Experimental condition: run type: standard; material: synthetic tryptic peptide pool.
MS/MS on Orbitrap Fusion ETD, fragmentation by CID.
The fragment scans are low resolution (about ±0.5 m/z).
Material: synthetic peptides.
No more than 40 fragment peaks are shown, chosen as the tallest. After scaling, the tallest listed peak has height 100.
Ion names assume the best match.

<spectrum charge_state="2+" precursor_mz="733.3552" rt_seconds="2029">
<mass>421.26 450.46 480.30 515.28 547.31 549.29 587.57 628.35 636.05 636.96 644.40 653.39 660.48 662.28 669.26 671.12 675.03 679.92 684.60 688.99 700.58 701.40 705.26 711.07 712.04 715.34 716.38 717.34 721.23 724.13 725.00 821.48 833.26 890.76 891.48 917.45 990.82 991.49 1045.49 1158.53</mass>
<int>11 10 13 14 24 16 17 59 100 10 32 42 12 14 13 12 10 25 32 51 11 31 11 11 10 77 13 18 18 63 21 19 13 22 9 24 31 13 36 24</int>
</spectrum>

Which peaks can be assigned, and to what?
421.26 y4+, 549.29 y5+, 653.39 b11++, 662.28 y6+, 688.99 b12++, 717.34 b6+, 724.13 parent-H2O++, 917.45 b8+, 1045.49 b9+, 1158.53 b10+

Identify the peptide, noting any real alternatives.
LSHDTYSLQLM(+15.99)AA (99%)

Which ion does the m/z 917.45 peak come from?
The ion at m/z 917.45 is b8+, corresponding to the first 8 residues (LSHDTYSL), charge 1+.

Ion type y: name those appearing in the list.
y4, y5 and y6.

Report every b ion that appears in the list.
b6, b8, b9, b10, b11 and b12.